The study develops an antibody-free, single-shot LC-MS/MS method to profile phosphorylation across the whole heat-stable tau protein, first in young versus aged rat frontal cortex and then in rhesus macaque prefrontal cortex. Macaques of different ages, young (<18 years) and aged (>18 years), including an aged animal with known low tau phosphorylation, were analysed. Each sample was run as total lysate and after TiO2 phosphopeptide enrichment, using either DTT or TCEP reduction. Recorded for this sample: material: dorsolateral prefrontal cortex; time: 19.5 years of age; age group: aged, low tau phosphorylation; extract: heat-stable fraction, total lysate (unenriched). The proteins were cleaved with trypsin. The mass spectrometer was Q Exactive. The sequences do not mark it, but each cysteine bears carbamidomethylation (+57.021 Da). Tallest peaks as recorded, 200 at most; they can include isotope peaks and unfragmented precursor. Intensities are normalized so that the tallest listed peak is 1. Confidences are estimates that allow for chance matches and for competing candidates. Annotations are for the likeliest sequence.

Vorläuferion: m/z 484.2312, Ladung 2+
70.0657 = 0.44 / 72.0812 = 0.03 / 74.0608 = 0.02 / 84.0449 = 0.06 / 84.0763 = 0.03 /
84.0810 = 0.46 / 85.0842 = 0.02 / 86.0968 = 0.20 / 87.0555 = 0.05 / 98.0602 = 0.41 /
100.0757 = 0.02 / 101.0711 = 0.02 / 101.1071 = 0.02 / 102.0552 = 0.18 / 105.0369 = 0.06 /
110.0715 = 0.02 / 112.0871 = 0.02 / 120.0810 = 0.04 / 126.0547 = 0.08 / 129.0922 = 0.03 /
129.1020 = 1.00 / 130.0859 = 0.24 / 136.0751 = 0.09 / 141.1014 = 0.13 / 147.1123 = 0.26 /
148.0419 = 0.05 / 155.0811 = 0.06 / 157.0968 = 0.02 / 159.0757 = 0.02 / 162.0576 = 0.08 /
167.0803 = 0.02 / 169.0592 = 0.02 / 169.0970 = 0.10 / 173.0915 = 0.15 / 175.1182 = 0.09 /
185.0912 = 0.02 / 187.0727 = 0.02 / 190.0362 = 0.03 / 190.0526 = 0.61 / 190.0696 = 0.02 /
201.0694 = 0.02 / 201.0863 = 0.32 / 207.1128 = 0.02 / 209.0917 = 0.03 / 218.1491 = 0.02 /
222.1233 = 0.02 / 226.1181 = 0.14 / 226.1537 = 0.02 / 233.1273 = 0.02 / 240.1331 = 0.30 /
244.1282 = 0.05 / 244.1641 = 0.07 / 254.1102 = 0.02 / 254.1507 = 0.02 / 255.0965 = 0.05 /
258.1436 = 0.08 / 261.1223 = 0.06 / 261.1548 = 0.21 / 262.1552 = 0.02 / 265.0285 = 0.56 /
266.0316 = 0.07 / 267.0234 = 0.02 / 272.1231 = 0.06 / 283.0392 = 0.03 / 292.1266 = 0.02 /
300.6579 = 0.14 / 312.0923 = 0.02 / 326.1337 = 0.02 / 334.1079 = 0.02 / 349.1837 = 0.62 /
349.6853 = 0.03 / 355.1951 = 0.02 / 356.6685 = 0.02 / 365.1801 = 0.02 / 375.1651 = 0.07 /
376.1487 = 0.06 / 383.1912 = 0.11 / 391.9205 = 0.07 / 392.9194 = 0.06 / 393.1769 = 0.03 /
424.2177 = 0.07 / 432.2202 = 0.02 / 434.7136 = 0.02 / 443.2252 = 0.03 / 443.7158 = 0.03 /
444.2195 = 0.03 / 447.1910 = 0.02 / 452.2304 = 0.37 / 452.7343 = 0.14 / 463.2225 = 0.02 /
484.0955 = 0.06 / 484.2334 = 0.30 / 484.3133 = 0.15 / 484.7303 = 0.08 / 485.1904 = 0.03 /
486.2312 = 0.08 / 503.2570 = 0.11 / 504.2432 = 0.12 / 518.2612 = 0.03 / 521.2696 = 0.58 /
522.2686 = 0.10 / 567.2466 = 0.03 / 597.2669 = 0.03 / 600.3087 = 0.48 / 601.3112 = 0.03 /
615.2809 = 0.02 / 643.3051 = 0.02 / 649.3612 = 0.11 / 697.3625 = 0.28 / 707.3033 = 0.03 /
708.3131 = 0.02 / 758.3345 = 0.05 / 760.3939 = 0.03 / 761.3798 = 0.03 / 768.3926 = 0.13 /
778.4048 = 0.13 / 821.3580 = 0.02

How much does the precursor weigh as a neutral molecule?
966.448 Da, i.e. (m/z − 1.00728) × 2.

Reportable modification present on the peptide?
Yes, this peptide carries acetylation on the N-terminus and oxidation on M1.

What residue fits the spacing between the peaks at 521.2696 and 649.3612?
A difference of 128.0916 is observed; it matches lysine (K), residue mass 128.0950.

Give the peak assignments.
imm. P = 70.0657, imm. E-H2O = 84.0449, imm. K-NH3 = 84.0810, imm. K-NH3+i = 85.0842, imm. N = 87.0555, imm. K = 101.1071, imm. E = 102.0552, y1-H2O = 129.1020, y1-NH3 = 130.0859, imm. Y = 136.0751, y1 = 147.1123, a1 = 162.0576, b1 = 190.0526, y2-NH3 = 244.1282, b2-CH4SO = 255.0965, y2 = 261.1548, y2+i = 262.1552, internal EKP = 355.1951, internal PYN = 375.1651, b3-CH4SO = 383.1912, y3 = 424.2177, b3 = 447.1910, p-CH4SO²⁺ = 452.2304, p-CH4SO²⁺+i = 452.7343, p²⁺ = 484.2334, p²⁺+i = 484.7303, y4-H2O = 503.2570, y4-NH3 = 504.2432, internal EKPY = 518.2612, y4 = 521.2696, y4+i = 522.2686, b5-CH4SO = 643.3051, y5 = 649.3612, b5 = 707.3033, b5+i = 708.3131, y6-H2O = 760.3939, y6-NH3 = 761.3798, y6 = 778.4048

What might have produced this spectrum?
1. [Acetyl]-M[Oxidation]EKPYNK (99%)

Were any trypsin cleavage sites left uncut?
It has none.